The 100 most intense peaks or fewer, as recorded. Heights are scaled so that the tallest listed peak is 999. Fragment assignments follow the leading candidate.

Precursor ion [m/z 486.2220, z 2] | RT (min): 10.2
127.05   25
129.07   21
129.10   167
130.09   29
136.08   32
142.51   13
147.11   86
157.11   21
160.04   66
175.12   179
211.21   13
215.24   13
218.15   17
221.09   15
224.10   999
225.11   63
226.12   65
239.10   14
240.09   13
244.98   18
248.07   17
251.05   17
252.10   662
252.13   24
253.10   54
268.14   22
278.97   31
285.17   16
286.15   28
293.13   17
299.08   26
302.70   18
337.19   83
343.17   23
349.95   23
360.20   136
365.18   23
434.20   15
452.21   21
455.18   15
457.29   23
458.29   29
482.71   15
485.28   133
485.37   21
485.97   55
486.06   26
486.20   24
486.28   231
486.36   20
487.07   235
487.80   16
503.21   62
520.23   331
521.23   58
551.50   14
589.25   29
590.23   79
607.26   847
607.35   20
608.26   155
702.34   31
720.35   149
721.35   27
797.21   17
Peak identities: 175.12 is y1 +R, 360.20 is y3 +GQ, 520.23 is y4 +C(+57.02), 607.26 is y5 +S, 720.35 is y6 +L, 252.10 is b3 +N(-17.03)GP, 365.18 is b4 +L, 452.21 is b5 +S, 157.11 is y1-H2O, 285.17 is y2-H2O, 286.15 is y2-NH3, 343.17 is y3-NH3, 503.21 is y4-NH3, 589.25 is y5-H2O, 590.23 is y5-NH3, 702.34 is y6-H2O, 434.20 is b5-H2O, 127.05 is a2, 224.10 is a3, 337.19 is a4, 248.07 is SC(+57.02) internal, 225.11 is a3 isotope, 253.10 is b3 isotope, 521.23 is y4 isotope, 608.26 is y5 isotope, 721.35 is y6 isotope
Possible identities:
* N(-17.03)GPLSC(+57.02)GQR | more likely than not

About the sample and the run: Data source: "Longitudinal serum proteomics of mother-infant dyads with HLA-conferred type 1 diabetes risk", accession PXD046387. Species sampled: Homo sapiens. Sample details: material: serum; clinical group: HLA-conferred type 1 diabetes risk. Protease for the digest: trypsin. Fragment spectra were generated by HCD and measured on Q Exactive HF.